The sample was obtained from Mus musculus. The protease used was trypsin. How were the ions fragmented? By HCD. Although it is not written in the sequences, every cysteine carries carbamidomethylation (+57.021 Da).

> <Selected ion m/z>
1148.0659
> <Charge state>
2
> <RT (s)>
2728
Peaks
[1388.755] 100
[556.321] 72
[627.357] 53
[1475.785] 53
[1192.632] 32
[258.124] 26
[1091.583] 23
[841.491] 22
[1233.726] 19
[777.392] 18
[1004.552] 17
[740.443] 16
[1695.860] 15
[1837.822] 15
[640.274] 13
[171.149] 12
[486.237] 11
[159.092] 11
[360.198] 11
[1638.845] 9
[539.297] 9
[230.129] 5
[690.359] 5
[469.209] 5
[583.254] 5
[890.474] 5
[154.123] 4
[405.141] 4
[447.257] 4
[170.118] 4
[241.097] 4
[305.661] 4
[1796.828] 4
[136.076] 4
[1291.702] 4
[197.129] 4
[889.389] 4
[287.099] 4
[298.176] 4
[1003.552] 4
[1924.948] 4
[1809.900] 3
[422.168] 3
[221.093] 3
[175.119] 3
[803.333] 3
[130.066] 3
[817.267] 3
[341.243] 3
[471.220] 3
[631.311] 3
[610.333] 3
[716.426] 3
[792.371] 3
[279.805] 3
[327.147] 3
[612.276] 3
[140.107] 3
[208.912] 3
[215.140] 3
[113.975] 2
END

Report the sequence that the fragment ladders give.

Precursor at m/z 1148.0659 and 2+, hence neutral mass 2294.117 Da.

We read the y series from the C-terminus, starting from water plus a proton (19.018):
y1 175.119: +156.101 = R
y3 360.198: +185.079 = a gap, perhaps A + N, or G + Q
y5 556.321: +196.123 = a gap, perhaps P + V
y6 627.357: +71.036 = A
y7 740.443: +113.086 = L/I
y8 841.491: +101.048 = T
y9 1004.552: +163.061 = Y
y10 1091.583: +87.031 = S
y11 1192.632: +101.049 = T
y12 1291.702: +99.070 = V
y13 1388.755: +97.053 = P
y14 1475.785: +87.030 = S
y15 1638.845: +163.060 = Y
y16 1695.860: +57.015 = G
y17 1809.900: +114.040 = N
Step from the last y ion to MH+: 485.22 = an unassigned stretch

b series | from N-terminus | start H+ (1.007):
b2 258.124: +257.117 = a gap, perhaps A + W, or E + Q
b4 486.237: +228.113 = a gap, perhaps D + L/I, or E + V, or M + P

Partial sequence: {257.117}{228.113}NGYSPVTSYTLA{196.123}{185.079}R. Read L as L or I.

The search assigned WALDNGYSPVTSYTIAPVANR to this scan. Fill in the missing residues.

- WA: calculated 257.116, observed 257.117
- LD: calculated 228.111, observed 228.113
- PV: calculated 196.121, observed 196.123
- AN: calculated 185.080, observed 185.079
Calculated mass 2294.133 Da; observed 2294.117 Da.

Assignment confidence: highly likely
Fragment matches: imm. Y at 136.08; imm. W at 159.09; y1 at 175.12; int. PV at 197.13; int. TI at 215.14; int. GY at 221.09; a2 at 230.13; b2 at 258.12; int. DNG at 287.10; int. PVT at 298.18; y3 at 360.20; int. NGYS at 422.17; b4 at 486.24; y5-NH3 at 539.30; y5 at 556.32; b5-NH3 at 583.25; y6-NH3 at 610.33; y6 at 627.36; b6-NH3 at 640.27; y7 at 740.44; b7-NH3 at 803.33; y8 at 841.49; b8-H2O at 889.39; y9 at 1004.55; y10 at 1091.58; y11 at 1192.63; y12 at 1291.70; y13 at 1388.76; y14 at 1475.79; y15 at 1638.85; y16 at 1695.86; y17 at 1809.90; y18 at 1924.95